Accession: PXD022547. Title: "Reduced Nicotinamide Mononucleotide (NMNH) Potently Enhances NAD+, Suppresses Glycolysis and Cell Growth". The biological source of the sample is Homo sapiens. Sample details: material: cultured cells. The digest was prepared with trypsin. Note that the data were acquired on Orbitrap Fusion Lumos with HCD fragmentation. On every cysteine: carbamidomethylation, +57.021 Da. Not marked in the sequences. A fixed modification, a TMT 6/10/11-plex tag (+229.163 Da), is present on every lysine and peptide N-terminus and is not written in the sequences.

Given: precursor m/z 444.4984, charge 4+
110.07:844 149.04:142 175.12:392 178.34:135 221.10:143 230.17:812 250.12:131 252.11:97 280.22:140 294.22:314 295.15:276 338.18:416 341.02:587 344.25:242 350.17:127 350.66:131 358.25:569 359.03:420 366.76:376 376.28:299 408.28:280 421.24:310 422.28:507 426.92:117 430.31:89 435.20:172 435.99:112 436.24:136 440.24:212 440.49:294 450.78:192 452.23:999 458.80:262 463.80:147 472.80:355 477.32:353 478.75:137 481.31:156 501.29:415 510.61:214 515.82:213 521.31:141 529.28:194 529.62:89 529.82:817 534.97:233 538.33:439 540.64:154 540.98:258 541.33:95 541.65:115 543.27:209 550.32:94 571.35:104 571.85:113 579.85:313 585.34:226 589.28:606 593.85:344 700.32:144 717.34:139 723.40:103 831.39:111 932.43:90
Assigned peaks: y1 at 175.12; y2 at 338.18; y3 at 452.23; y4 at 589.28; y4++ at 295.15; y5 at 717.34; y6 at 831.39; y7 at 932.43; b1++ at 294.22; b2++ at 358.25; b3++ at 422.28; b4++ at 472.80; b5++ at 529.82; b6++ at 593.85; y3-NH3 at 435.20; y5-NH3 at 700.32; y5-NH3++ at 350.66; b4-H2O++ at 463.80; b5-NH3++ at 521.31; b6-NH3++ at 585.34; parent-NH3++++ at 440.24; internal-HN at 252.11; Imm-H at 110.07; intact tag at 230.17; parent-NH3++++ M+1 at 440.49
Sequence: KQQTNQHNYR - confident
Theoretical neutral mass: 1773.9640 Da | Explained intensity: 53% | Protein: PH-interacting protein (PHIP, Q8WWQ0) | Residues: 788-797 | Species: Homo sapiens | Order not fixed by the main ion series: none